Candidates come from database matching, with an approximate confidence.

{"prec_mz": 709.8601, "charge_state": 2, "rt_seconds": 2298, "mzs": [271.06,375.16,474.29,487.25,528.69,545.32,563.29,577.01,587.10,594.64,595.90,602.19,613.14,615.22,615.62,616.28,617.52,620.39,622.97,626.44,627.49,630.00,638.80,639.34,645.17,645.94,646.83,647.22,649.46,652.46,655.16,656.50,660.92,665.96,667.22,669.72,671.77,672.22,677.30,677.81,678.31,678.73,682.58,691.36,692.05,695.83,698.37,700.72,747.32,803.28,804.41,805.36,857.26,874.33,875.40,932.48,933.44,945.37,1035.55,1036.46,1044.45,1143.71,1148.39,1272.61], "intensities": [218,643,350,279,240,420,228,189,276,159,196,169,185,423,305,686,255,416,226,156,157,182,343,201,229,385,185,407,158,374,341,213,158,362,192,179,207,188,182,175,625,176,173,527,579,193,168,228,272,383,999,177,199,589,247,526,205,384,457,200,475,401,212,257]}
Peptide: AAQLCGAGMAAVVEK (confidence 99%)
Chemical formula: C59H103N17O19S2
Calculated monoisotopic mass: 1417.7058 Da
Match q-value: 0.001
Source protein: Hexokinase-1 (Hk1, P17710)
Order not shown by the fragments: V13-E14
Explained peaks: 271.06: b(3) | 375.16: y(3) | 474.29: y(4) | 487.25: b(5) | 545.32: y(5) | 615.22: b(7) | 616.28: y(6) | 638.80: y(13)²⁺ | 672.22: b(8) | 700.72: p-H2O²⁺ | 747.32: y(7) | 803.28: b(9) | 804.41: y(8) | 805.36: y(8) iso1 | 857.26: b(10)-NH3 | 874.33: b(10) | 875.40: y(9) | 932.48: y(10) | 933.44: y(10) iso1 | 945.37: b(11) | 1035.55: y(11) | 1036.46: y(11) iso1 | 1044.45: b(12) | 1272.61: b(14)

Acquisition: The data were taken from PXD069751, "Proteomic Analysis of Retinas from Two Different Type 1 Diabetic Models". Species sampled: Mus musculus. Conditions of this sample: material: retina. Digestion protease: trypsin. Instrument used: Orbitrap Eclipse. Fragmentation used: CID. MS2 resolution: low (0.5 m/z tolerance).